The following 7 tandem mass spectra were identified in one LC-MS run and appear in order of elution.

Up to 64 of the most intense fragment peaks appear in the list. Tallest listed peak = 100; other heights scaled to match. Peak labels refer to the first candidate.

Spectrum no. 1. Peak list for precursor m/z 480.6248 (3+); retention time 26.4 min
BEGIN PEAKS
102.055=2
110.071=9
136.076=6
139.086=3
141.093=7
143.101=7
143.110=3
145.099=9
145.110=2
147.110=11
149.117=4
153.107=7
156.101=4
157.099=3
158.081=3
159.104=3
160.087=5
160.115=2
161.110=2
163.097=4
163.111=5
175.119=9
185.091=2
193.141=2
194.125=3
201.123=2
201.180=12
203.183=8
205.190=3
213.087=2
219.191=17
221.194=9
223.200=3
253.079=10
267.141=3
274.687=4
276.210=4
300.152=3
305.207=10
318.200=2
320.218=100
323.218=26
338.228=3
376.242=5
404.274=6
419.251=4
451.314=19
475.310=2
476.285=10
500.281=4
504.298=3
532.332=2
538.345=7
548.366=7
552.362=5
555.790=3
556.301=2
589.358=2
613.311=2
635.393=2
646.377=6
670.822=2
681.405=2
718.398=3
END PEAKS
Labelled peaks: y1 +K[iTRAQ8plex] 451.314 | y2 +T 552.362 | y3 +E 681.405 | b1 +[iTRAQ8plex]-V 404.274 | b2 +A 475.310 | b3 +G 532.332 | b4 +N 646.377 | imm E 102.055 | intact tag 305.207
Assignment: [iTRAQ8plex]-VAGNLETK[iTRAQ8plex] (0.90)

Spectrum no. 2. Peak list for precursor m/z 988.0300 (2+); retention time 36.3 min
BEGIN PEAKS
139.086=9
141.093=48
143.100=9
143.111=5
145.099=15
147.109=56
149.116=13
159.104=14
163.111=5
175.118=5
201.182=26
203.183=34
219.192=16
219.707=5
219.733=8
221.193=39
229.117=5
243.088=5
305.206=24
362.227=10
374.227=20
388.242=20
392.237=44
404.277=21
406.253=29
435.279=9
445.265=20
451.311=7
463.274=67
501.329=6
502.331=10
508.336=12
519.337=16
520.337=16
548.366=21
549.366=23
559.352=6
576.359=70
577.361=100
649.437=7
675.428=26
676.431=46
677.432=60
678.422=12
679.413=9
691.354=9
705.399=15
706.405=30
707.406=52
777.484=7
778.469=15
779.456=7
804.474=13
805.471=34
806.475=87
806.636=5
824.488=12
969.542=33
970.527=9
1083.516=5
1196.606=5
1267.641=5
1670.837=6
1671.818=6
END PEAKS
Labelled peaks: y1 +K[iTRAQ8plex] 451.311 | y2 +G 508.336 | y5 +AAE 779.456 | b1 +[iTRAQ8plex]-V 404.277 | b4 +GDD 691.354 | b8 1083.516 | b9 +I 1196.606 | b10 +A 1267.641
Assignment: [iTRAQ8plex]-VGDDGSTFIAAEGK[iTRAQ8plex] (0.90)

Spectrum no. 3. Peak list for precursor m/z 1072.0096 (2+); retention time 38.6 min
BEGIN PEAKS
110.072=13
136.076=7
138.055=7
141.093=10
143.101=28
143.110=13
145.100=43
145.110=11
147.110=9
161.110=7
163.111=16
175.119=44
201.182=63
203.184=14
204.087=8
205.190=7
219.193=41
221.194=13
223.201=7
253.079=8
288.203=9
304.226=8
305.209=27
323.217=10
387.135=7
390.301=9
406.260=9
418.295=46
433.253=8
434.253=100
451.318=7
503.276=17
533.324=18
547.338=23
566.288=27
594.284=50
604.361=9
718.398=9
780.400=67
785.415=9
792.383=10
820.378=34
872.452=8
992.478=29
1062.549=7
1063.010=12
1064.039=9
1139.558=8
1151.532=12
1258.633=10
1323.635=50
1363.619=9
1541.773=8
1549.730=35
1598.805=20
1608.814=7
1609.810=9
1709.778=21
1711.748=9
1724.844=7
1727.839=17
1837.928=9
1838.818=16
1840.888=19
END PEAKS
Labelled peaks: y1 +R 175.119 | y7 780.400 | y9 +PD 992.478 | y10 +F 1139.558 | y12 +PS 1323.635 | y14 +PE 1549.730 | y15 +C[Carbamidomethyl] 1709.778 | b1 +[iTRAQ8plex]-E 434.253 | b2 +C[Carbamidomethyl] 594.284 | b4 +PE 820.378 | b7 +PSF 1151.532 | b9 +PD 1363.619 | a1 406.260 | a2 566.288 | a4 792.383 | precursor-H2O(2+) 1063.010 | int. C[Carbamidomethyl]PE 387.135
Assignment: [iTRAQ8plex]-EC[Carbamidomethyl]PEPSFPDAQASFTR (0.90)

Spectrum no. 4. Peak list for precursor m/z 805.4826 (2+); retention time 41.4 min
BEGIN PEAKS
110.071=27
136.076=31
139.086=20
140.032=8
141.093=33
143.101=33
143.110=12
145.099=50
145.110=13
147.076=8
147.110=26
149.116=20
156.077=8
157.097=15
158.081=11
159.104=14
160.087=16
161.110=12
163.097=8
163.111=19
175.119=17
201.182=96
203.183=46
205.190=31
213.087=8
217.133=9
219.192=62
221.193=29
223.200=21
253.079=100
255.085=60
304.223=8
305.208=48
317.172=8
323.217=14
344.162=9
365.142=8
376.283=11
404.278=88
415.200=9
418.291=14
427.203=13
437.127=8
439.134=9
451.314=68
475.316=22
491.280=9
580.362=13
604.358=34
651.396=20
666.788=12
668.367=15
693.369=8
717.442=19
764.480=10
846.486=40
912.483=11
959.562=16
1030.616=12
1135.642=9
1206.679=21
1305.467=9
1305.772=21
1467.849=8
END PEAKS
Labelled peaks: y1 +K[iTRAQ8plex] 451.314 | y2 +E 580.362 | y3 +A 651.396 | y4 +I 764.480 | y7 +ELE 1135.642 | y8 +A 1206.679 | b1 +[iTRAQ8plex]-V 404.278 | b2 +A 475.316 | b3 +E 604.358 | b4 +L 717.442 | b5 +E 846.486 | b6 +I 959.562 | b7 +A 1030.616 | a1 376.283
Assignment: [iTRAQ8plex]-VAELEIAEK[iTRAQ8plex] (0.99)

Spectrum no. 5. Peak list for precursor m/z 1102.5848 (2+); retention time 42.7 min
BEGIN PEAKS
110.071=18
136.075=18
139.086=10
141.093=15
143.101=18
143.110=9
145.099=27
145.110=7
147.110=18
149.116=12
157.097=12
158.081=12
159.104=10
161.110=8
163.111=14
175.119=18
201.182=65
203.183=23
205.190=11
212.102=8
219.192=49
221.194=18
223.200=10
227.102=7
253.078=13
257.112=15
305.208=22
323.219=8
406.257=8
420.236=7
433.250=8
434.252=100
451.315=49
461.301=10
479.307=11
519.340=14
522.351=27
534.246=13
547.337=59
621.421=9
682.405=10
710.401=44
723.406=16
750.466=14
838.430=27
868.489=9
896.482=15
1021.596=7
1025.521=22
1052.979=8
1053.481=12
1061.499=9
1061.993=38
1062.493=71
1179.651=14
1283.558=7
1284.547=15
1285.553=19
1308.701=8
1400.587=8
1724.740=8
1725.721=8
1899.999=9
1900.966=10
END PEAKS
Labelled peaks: y1 +K[iTRAQ8plex] 451.315 | y2 +A 522.351 | y3 +V 621.421 | y4 +E 750.466 | y7 +GVD 1021.596 | y9 +GT 1179.651 | y10 +E 1308.701 | b1 +[iTRAQ8plex]-E 434.252 | b2 +I 547.337 | b3 +Y 710.401 | b4 +W 896.482 | b5 +E 1025.521 | a1 406.257 | a2 519.340 | a3 682.405 | a4 868.489 | imm Y 136.075
Assignment: [iTRAQ8plex]-EIYWEGTGVDEVAK[iTRAQ8plex] (0.99)

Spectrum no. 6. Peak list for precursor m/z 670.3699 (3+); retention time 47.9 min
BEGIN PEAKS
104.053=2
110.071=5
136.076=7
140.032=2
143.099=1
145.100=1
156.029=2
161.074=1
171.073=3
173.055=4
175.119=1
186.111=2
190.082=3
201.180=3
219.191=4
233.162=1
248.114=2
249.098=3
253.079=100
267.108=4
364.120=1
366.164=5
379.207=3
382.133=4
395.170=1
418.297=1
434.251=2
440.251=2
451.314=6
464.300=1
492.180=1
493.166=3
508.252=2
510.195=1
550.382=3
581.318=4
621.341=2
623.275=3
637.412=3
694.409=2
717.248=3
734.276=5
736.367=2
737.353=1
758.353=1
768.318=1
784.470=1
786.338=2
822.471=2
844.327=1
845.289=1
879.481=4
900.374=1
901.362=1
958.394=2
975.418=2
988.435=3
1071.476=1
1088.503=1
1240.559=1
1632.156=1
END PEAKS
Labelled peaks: y1 +K[iTRAQ8plex] 451.314 | y2 +V 550.382 | y3 +S 637.412 | b1 +[iTRAQ8plex]-E 434.251 | b2 +F 581.318 | b5 +IQG 879.481 | imm M 104.053
Assignment: [iTRAQ8plex]-EFIQGMSQFSVK[iTRAQ8plex] (0.90)

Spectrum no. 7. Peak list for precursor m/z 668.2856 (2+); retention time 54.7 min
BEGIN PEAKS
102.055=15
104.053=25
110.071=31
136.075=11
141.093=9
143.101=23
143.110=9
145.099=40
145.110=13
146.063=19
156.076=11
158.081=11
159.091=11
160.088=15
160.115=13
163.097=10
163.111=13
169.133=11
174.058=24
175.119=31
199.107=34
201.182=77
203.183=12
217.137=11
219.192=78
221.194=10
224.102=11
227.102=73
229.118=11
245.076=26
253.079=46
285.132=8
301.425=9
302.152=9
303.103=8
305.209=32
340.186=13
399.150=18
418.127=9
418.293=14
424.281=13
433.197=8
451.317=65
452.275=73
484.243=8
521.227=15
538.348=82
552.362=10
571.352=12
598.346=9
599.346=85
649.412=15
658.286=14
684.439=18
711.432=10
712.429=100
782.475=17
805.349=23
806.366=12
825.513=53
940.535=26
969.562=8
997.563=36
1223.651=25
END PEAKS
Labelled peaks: y1 +R 175.119 | y3 +WC[Carbamidomethyl] 521.227 | y4 +H 658.286 | y5 +F 805.349 | b1 +[Acetyl]-M 174.058 | b2 +E 303.103 | b3 +D 418.127 | a1 146.063 | imm E 102.055 | imm M 104.053 | imm H 110.071 | imm W 159.091
Assignment: [Acetyl]-MEDIFHWC[Carbamidomethyl]R (0.90)

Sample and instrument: The sample derives from Penaeus vannamei. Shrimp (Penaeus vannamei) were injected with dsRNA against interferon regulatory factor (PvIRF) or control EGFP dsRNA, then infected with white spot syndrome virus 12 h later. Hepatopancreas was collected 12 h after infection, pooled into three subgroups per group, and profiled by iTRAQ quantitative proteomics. Sample conditions: material: hepatopancreas; treatment: white spot syndrome virus infection; time: 12 h post infection. The protease used was trypsin. The mass spectrometer was Q Exactive HF.